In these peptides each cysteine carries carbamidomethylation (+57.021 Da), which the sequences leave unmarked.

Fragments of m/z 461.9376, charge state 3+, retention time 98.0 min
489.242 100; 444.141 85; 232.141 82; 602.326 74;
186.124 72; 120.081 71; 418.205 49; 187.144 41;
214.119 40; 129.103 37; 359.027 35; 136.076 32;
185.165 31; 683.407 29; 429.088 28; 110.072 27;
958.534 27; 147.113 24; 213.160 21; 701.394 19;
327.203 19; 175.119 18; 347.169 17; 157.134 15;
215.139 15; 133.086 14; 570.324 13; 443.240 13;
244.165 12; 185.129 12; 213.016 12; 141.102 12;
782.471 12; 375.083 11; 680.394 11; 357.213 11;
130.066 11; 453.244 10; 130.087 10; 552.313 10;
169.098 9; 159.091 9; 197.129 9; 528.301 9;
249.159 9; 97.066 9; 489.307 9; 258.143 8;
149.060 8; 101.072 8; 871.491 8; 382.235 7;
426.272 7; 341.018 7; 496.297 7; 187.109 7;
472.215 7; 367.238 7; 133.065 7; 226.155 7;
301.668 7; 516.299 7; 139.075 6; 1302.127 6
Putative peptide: NVIVSGIVLAADGR
Assignment confidence: 99%
Mods: none | Theoretical neutral mass: 1382.7882 Da | Precursor error: +2.0 ppm | Explained intensity: 52% | Species: Saccharomyces cerevisiae | Precursor neutral mass: 1382.791 Da | Order not fixed by the main ion series: N1-V2, S5-G6
Labelled peaks:
ion	m/z
y5	489.242
y2	232.141
y6	602.326
a2	186.124
y4	418.205
b2	214.119
int(VI-CO)	185.165
b7	683.407
y10	958.534
int(VI)	213.160
y7	701.394
b3	327.203
y1	175.119
y3	347.169
int(LA-CO)	157.134
b6	570.324
int(LA)	185.129
b8	782.471
int(IVSG)	357.213
b6-H2O	552.313
int(VS-H2O)	169.098
int(SGI)	258.143
b4	426.272
int(VS)	187.109
y5-NH3	472.215
y6^2+	301.668

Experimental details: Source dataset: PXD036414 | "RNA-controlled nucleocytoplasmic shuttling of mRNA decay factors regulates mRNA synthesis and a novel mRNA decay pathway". Organism of origin: Saccharomyces cerevisiae. Experimental condition: treatment: anti-FLAG pull-down (bait Xrn1-FLAG); extract: SDS-PAGE in-gel tryptic digest. Proteins were proteolysed with trypsin. The peptide ions were fragmented by HCD; the mass spectrometer was Q Exactive.